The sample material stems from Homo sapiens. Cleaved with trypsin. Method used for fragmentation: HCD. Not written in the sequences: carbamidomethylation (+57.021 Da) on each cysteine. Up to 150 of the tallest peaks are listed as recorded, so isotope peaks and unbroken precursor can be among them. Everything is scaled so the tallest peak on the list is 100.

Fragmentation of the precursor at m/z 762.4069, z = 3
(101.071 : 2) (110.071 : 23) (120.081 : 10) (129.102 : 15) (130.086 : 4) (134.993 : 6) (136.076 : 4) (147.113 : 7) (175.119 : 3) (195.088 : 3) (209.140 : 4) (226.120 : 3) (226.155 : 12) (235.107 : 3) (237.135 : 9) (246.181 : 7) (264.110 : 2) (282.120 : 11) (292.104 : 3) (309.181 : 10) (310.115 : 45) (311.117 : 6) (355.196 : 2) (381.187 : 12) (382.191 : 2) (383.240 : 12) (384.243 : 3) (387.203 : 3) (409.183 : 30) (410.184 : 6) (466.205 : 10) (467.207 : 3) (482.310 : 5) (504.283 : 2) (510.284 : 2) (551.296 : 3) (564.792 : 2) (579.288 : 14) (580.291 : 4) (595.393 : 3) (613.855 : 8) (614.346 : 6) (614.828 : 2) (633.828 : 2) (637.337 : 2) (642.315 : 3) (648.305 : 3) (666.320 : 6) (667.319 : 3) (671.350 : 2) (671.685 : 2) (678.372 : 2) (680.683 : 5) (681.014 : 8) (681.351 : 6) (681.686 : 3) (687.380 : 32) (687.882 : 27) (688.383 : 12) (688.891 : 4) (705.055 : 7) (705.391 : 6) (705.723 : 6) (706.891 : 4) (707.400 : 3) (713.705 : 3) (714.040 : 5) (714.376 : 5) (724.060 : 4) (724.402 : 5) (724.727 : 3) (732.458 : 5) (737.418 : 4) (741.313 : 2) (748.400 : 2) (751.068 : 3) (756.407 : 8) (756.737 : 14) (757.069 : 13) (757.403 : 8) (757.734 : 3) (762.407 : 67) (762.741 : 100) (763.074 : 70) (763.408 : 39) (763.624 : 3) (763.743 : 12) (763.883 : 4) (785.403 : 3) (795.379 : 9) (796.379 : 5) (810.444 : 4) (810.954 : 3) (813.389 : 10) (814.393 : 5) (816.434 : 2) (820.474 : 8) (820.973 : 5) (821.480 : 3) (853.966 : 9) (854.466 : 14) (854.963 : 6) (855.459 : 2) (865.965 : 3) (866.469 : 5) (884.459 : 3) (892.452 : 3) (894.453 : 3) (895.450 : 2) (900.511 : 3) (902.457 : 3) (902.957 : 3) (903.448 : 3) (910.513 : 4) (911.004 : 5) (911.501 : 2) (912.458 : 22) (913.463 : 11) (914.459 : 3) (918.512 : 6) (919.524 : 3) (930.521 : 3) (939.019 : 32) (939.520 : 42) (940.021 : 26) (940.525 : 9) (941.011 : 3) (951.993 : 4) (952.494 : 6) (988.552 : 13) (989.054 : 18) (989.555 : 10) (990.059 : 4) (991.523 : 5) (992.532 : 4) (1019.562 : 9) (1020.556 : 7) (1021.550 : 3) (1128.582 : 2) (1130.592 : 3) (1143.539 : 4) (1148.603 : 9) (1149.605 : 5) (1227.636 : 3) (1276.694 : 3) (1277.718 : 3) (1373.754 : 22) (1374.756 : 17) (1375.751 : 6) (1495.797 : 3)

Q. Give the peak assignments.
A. 147.11 = y1 +K | 246.18 = y2 +V | 383.24 = y3 +H | 482.31 = y4 +V | 595.39 = y5 +L | 732.46 = y6 +H | 918.51 = y8 +GE | 1019.56 = y9 +T | 510.28 = y9^2+ | 1148.60 = y10 +E | 1276.69 = y11 +K | 1373.75 = y12 +P | 687.38 = y12^2+ | 810.44 = y14^2+ +FV | 853.97 = y15^2+ +S | 910.51 = y16^2+ +I | 939.02 = y17^2+ +G | 988.55 = y18^2+ +V | 705.06 = y19^3+ +H | 724.06 = y20^3+ +G | 310.12 = b3 +N[+0.9840]GH | 409.18 = b4 +V | 466.21 = b5 +G | 579.29 = b6 +I | 666.32 = b7 +S | 813.39 = b8 +F | 912.46 = b9 +V | 633.83 = b12^2+ +PKE | 902.46 = b17^2+ | 951.99 = b18^2+ +V | 129.10 = y1-H2O | 130.09 = y1-NH3 | 900.51 = y8-H2O | 1130.59 = y10-H2O | 678.37 = y12-H2O^2+ | 292.10 = b3-H2O | 648.31 = b7-H2O | 795.38 = b8-H2O | 894.45 = b9-H2O | 282.12 = a3 | 381.19 = a4 | 551.30 = a6 | 884.46 = a9 | 756.41 = parent-H2O^3+ | 756.74 = parent-NH3^3+ | 762.41 = parent^3+ | 195.09 = int. GH | 209.14 = int. HV-CO | 226.16 = int. PK | 235.11 = int. SF | 237.14 = int. HV | 355.20 = int. PKE | 110.07 = H immonium | 120.08 = F immonium | 311.12 = b3 13C | 382.19 = a4 13C | 384.24 = y3 13C | 410.18 = b4 13C | 467.21 = b5 13C | 580.29 = b6 13C | 667.32 = b7 13C | 687.88 = y12^2+ 13C | 688.38 = y12^2+ 13C2 | 688.89 = y12^2+ 13C3 | 705.39 = y19^3+ 13C | 705.72 = y19^3+ 13C2 | 757.07 = parent-NH3^3+ 13C | 757.40 = parent-NH3^3+ 13C2 | 757.73 = parent-NH3^3+ 13C3 | 762.74 = parent^3+ 13C | 763.07 = parent^3+ 13C2 | 763.41 = parent^3+ 13C3 | 796.38 = b8-H2O 13C | 814.39 = b8 13C | 854.47 = y15^2+ 13C | 854.96 = y15^2+ 13C2 | 855.46 = y15^2+ 13C3 | 895.45 = b9-H2O 13C | 902.96 = b17^2+ 13C | 913.46 = b9 13C | 914.46 = b9 13C2 | 919.52 = y8 13C | 939.52 = y17^2+ 13C | 940.02 = y17^2+ 13C2 | 940.53 = y17^2+ 13C3 | 952.49 = b18^2+ 13C | 989.05 = y18^2+ 13C | 989.56 = y18^2+ 13C2 | 990.06 = y18^2+ 13C3 | 1020.56 = y9 13C | 1149.61 = y10 13C | 1374.76 = y12 13C | 1375.75 = y12 13C2

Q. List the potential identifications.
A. {"N[+0.9840]GHVGISFVPKETGEHLVHVK": "almost certain"}